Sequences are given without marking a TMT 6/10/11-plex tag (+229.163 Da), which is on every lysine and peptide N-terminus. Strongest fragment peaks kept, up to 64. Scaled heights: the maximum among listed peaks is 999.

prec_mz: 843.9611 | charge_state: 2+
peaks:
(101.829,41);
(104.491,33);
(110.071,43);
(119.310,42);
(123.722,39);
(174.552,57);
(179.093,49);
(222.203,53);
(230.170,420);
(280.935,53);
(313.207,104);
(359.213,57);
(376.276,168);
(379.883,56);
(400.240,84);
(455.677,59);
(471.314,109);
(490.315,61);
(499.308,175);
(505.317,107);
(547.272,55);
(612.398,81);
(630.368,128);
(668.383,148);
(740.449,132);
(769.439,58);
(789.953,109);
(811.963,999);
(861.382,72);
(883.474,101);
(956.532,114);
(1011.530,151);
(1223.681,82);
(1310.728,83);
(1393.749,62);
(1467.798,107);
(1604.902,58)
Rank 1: M(ox)SVLQNTYEK
Chance of being right: 0.99
Elemental formula: C68[13C]8H125N15[15N]2O23S
Precursor mass error: +0.7 ppm
Intensity explained: 62%
Observed mass: 1685.908 Da
Explained peaks: [(230.170, "cleaved tag"), (376.276, "y1"), (400.240, "b2-64"), (499.308, "b3-64"), (505.317, "y2"), (668.383, "y3"), (740.449, "b5-64"), (769.439, "y4"), (811.963, "parent-64^2"), (883.474, "y5"), (1011.530, "y6"), (1223.681, "y8"), (1310.728, "y9")]

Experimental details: Taxon: Canis lupus familiaris. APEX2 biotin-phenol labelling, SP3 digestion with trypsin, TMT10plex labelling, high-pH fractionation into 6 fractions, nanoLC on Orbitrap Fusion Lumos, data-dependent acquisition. Experimental condition: strain: MDCK-II. Proteins were subjected to digestion with trypsin. Tandem mass spectra were obtained on Orbitrap Fusion Lumos.